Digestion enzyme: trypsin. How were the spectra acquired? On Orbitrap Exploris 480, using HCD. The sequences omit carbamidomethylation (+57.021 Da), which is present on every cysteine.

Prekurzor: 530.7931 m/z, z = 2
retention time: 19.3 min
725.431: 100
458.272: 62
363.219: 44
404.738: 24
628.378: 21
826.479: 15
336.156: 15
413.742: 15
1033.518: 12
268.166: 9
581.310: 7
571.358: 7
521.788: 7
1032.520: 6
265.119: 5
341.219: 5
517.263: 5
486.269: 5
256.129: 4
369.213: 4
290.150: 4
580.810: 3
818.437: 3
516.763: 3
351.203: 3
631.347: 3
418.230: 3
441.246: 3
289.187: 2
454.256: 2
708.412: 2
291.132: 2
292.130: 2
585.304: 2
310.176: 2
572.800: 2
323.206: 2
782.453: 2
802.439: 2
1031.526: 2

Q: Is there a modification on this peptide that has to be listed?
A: Modifications to report: none.

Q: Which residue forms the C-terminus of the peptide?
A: Arginine, i.e. R.

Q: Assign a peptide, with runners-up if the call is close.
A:
* AYTPGIPVSR	99%

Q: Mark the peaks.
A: 725.431 = y7; 458.272 = y4; 363.219 = y7++; 404.738 = y8-H2O++; 628.378 = y6; 826.479 = y8; 336.156 = b3; 413.742 = y8++; 268.166 = internal PGI; 571.358 = y5; 521.788 = precursor-H2O++; 265.119 = internal YT; 486.269 = y9-H2O++; 256.129 = internal TPG; 369.213 = internal TPGI; 441.246 = y4-NH3; 585.304 = b6-H2O

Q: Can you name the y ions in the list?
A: y4, y5, y6, y7 and y8.

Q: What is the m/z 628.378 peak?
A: Identity of m/z 628.378: y6 - the last 6 residues (GIPVSR), charge 1+.

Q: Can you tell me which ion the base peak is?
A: The peak at m/z 725.431 comes from y7, that is, the last 7 residues (PGIPVSR), charge 1+.